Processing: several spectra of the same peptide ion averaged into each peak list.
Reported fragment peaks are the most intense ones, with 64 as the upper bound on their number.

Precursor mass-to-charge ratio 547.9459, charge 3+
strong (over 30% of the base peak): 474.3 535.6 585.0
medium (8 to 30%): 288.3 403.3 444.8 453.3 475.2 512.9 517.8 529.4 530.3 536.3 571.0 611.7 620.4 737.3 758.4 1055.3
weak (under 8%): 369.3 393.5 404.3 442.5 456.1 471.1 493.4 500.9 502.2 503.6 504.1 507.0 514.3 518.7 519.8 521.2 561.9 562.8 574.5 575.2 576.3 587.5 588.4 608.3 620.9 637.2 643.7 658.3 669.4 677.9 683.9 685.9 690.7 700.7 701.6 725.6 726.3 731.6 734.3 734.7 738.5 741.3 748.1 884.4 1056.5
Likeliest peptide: HELEVEFGNIADLR (99%)
Mods: none
Molecular formula: C72H112N20O24
Bonds covered: 7 of 13
From protein: mRNA-capping enzyme subunit beta (pct1, Q9P6Q6)
What each peak is:
- 288.3: y2
- 403.3: y3
- 404.3: y3 13C
- 453.3: y8^2
- 474.3: y4
- 475.2: y4 13C
- 517.8: y9^2
- 585.0: b10^2
- 587.5: y5
- 608.3: b5
- 611.7: b11-H2O^2 or b11-NH3^2
- 620.4: b11^2
- 677.9: b12^2
- 737.3: b6
- 758.4: y7
- 884.4: b7
- 1055.3: b9
- 1056.5: b9 13C

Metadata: Species sampled: Schizosaccharomyces pombe. Fragmentation mode: CID. The fragment scans are low resolution (about ±0.5 m/z).